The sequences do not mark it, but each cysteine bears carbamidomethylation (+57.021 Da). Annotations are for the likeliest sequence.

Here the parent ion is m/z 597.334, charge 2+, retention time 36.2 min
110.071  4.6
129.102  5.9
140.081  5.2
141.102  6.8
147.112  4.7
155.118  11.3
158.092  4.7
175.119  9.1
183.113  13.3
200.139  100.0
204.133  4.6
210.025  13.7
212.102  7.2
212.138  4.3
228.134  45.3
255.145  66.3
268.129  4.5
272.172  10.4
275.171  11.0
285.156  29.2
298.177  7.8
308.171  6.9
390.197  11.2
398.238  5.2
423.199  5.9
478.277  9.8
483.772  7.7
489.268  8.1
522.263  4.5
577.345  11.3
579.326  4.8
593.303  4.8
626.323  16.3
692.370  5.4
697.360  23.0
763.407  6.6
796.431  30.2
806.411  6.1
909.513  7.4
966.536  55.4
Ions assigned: y1 at 147.112; y2 at 204.133; y3 at 275.171; y4 at 390.197; y5 at 489.268; y6 at 626.323; y7 at 697.360; y8 at 796.431; y9 at 909.513; y10 at 966.536; y10(2+) at 483.772; b2 at 228.134; b3 at 285.156; b4 at 398.238; y1-H2O at 129.102; b3-NH3 at 268.129; a2 at 200.139; int(VAH) at 308.171; int(AHVD) at 423.199; H immonium at 110.071
Peptide call: NIGIVAHVDAGK [very high, 99%]
Mods: none; Elemental formula: C52H88N16O16; Theoretical neutral mass: 1192.6564 Da; Matched intensity: 64%; Residues the ladder does not order: N1-I2

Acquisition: Protease used: trypsin.